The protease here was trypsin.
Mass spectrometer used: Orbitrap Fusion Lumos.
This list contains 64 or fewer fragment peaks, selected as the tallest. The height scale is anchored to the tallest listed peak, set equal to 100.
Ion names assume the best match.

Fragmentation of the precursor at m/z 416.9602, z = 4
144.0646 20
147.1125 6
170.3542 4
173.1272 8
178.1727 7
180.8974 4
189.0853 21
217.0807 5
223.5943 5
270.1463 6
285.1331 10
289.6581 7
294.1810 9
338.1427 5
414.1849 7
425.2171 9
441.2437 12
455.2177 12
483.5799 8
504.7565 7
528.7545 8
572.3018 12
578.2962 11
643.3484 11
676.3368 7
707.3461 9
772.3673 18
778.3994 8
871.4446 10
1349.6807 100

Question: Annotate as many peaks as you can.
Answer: 147.1125 = y1, 189.0853 = a2, 217.0807 = b2, 285.1331 = b5-NH3^2+, 289.6581 = y4^2+, 294.1810 = y2, 338.1427 = int. AEH, 441.2437 = y3, 483.5799 = y12^3+, 707.3461 = y5, 778.3994 = y6, 1349.6807 = y11

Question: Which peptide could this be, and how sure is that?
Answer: DTVNRPGFAEHFFK - confident

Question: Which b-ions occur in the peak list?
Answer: b2.

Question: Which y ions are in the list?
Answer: y1, y2, y3, y4, y5, y6, y11 and y12.

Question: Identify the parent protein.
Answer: Ferritin heavy chain (Fer1HCH, Q7KRU8), residues 69 to 82; number of other genes with the same peptide: 1.

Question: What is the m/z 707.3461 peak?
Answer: m/z 707.3461 represents y5, namely the last 5 residues (EHFFK), charge 1+.